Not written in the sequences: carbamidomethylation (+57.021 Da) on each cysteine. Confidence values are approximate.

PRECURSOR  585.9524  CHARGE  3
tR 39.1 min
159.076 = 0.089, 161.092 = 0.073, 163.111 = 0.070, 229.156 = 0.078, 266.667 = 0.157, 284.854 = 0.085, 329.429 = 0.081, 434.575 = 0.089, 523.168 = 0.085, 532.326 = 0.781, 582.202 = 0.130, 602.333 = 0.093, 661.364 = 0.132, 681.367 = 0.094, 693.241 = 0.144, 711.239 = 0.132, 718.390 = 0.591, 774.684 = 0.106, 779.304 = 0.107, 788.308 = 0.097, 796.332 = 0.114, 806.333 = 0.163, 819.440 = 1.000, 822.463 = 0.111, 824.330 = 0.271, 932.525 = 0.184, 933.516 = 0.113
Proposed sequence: TSDYDELITGQ(+0.98)PIFR
Certainty: almost certain, 99%
Bonds covered: 7 of 14 | From protein: NADH-quinone oxidoreductase subunit D (nqo4, A0A0D8FXH2) | Location: 242-256 | Species: Ferrimicrobium acidiphilum | Measured neutral mass: 1754.835 Da
Explained peaks: 532.33 y4; 266.67 y4^2; 661.36 y5; 718.39 y6; 819.44 y7; 932.53 y8; 582.20 b5; 711.24 b6; 824.33 b7; 693.24 b6-H2O; 806.33 b7-H2O; 161.09 a2; 159.08 internal-TG; 523.17 internal-DYDE

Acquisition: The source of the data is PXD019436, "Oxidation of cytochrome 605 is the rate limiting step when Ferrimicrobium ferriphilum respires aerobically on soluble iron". This one is from Ferrimicrobium acidiphilum DSM 19497. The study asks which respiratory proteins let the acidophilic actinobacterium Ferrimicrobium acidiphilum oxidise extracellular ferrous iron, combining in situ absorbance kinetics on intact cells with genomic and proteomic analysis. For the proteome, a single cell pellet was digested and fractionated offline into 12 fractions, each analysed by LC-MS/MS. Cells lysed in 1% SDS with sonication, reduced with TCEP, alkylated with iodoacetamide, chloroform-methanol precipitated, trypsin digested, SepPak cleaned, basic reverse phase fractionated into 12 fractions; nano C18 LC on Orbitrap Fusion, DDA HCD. Sample conditions: strain: DSM 19497; material: cells. For digestion, trypsin was used. Note that the data were acquired on Orbitrap Fusion with HCD fragmentation.